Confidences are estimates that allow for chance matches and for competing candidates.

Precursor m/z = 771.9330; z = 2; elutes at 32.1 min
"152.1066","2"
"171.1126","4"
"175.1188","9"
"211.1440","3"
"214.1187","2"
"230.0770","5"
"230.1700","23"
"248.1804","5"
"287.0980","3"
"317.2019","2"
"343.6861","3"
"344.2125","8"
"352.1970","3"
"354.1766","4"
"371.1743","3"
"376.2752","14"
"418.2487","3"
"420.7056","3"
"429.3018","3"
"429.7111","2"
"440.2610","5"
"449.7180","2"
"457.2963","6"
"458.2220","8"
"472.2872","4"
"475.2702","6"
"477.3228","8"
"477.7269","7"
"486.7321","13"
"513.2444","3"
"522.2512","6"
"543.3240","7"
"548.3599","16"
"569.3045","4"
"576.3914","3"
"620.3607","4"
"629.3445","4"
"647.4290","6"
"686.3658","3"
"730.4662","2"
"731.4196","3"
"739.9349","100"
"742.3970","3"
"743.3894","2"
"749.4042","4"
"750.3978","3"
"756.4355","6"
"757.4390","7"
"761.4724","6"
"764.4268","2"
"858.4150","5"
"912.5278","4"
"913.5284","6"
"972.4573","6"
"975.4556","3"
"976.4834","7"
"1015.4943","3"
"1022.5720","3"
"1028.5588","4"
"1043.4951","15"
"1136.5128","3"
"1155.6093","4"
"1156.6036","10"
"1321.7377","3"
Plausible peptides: {"[TMT6plex]-NLYEM[Oxidation]ASLK[TMT6plex]": "good"}
PTMs: a TMT 6/10/11-plex tag on the N-terminus, oxidation on M5 and a TMT 6/10/11-plex tag on K9
Precursor mass error: -0.9 ppm
Matched intensity: 40%
Bonds covered: 7 of 8
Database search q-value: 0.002
Protein: Acetyl-coenzyme A carboxylase carboxyl transferase subunits beta/alpha (DQK91_13290, A0A6P1ZHS4)
Neutral mass: 1541.851 Da
Residues the ladder does not order: S7-L8
Peaks accounted for: 376.2752 is y(1), 576.3914 is y(3), 647.4290 is y(4), 344.2125 is b(1), 457.2963 is b(2), 620.3607 is b(3), 749.4042 is b(4), 730.4662 is y(5)-CH4SO, 1022.5720 is y(7)-CH4SO, 429.3018 is a(2), 739.9349 is prec-CH4SO^2, 230.1700 is whole tag

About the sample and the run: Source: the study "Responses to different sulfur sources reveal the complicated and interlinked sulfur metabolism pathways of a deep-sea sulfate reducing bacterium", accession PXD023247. The sample derives from Oceanidesulfovibrio marinus. Sample conditions: run type: fraction series; strain: CS1; material: cells. The proteins had been digested by trypsin. MS instrument: Q Exactive Plus | fragmentation: HCD.